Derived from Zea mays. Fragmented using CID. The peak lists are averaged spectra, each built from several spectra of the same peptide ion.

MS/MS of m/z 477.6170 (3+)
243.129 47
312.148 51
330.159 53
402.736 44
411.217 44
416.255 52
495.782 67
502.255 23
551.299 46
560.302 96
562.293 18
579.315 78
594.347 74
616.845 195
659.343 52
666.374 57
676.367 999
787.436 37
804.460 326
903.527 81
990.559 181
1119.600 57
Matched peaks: 243.13 int LE, 312.15 int LES-H2O, 330.16 int LES, 402.74 y6 2+, 416.26 y3, 495.78 y8 2+, 502.26 int PYLQ, 551.30 y9-H2O 2+, 560.30 y9 2+, 562.29 y4-NH3, 579.32 y4, 616.85 y10 2+, 659.34 y5-NH3, 666.37 y11 2+, 676.37 y5, 787.44 y6-NH3, 804.46 y6, 903.53 y7, 990.56 y8, 1119.60 y9
Call: VVLESVKPYLQR [99%]
Matched intensity: 96%